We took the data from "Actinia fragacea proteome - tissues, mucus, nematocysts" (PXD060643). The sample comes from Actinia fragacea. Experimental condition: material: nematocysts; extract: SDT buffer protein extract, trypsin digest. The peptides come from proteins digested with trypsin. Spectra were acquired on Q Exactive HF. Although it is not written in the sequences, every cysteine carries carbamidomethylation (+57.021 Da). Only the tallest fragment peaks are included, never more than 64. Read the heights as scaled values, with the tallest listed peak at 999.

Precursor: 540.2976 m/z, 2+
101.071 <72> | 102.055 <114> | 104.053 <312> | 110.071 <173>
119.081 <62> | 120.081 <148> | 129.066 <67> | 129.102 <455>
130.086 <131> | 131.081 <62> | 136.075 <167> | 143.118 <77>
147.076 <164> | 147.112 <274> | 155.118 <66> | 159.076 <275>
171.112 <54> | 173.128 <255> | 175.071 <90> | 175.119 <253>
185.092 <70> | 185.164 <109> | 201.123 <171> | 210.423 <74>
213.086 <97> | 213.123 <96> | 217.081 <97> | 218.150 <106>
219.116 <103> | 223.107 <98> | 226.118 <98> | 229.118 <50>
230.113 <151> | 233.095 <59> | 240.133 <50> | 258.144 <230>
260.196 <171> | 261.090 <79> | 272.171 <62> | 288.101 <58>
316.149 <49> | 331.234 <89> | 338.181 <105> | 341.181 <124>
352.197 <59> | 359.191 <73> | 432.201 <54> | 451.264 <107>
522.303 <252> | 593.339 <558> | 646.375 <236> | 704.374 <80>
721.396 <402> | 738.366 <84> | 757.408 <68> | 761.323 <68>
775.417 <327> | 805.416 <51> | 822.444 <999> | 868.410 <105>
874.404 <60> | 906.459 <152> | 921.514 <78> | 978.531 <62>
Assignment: TGVTQAALYR
Confidence in the match: 99%
Mass error: +3.3 ppm | Matched intensity: 48% | Bond coverage: 9 of 9 | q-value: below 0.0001 | Precursor neutral mass: 1078.581 Da | Residues whose order the peaks leave open: none
Assignments: 175.119 = y1, 338.181 = y2, 451.264 = y3, 522.303 = y4, 593.339 = y5, 721.396 = y6, 822.444 = y7, 921.514 = y8, 978.531 = y9, 159.076 = b2, 258.144 = b3, 359.191 = b4, 704.374 = y6-NH3, 805.416 = y7-NH3, 240.133 = b3-H2O, 341.181 = b4-H2O, 131.081 = a2, 173.128 = int(VT-CO), 201.123 = int(VT), 230.113 = int(TQ), 101.071 = immonium Q, 136.075 = immonium Y